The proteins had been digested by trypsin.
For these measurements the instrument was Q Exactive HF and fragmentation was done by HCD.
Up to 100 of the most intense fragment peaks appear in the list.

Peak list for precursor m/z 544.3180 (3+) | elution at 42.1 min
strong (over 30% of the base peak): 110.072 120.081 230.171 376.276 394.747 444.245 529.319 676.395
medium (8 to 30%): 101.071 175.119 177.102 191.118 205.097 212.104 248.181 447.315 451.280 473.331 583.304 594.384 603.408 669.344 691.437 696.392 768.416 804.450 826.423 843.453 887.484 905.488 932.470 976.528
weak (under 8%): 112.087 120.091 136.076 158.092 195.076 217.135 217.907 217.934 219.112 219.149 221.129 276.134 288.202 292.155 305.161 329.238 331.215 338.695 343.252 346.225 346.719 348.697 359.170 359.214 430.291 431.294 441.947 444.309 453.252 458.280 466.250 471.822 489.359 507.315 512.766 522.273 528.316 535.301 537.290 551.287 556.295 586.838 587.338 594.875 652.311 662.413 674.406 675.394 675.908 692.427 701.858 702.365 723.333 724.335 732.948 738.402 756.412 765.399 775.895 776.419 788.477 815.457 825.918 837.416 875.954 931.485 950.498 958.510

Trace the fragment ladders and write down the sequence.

The 3+ precursor ion, m/z 544.3180, has neutral mass 1629.932 Da.

y-ion series, C-terminus onward, starting at 19.018 (water plus a proton):
y1 376.276: +357.258 = K(+229.16)
y2 447.315: +71.039 = A
y3 594.384: +147.069 = F
y4 691.437: +97.053 = P
y5 788.477: +97.040 = P
Subtract the last y ion from the whole peptide (MH+): 842.46 = a gap, left open

From a start of one proton (1.007), the b ions read from the N-terminal end:
b? 583.304: +582.297 = a gap, left open
b? 696.392: +113.088 = L/I
b? 843.453: +147.061 = F

From these steps alone: [gap 582.297]LFPPFAK(tmt). I and L are not distinguished.

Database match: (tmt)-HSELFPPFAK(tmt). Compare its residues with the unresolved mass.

(tmt)-HSE accounts for the 582.297 gap (calc. 582.296).
The peptide's calculated mass is 1629.928 Da.

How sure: 0.99
Peak annotations: immonium H at 110.072 | immonium F at 120.081 | whole tag at 230.171 | b3++ at 292.155 | y4++ at 346.225 | b4++ at 348.697 | y1 at 376.276 | y5++ at 394.747 | y2-NH3 at 430.291 | y2 at 447.315 | b3 at 583.304 | y3 at 594.384 | y4-NH3 at 674.406 | y4 at 691.437 | b4 at 696.392 | y5 at 788.477 | a5 at 815.457 | b5 at 843.453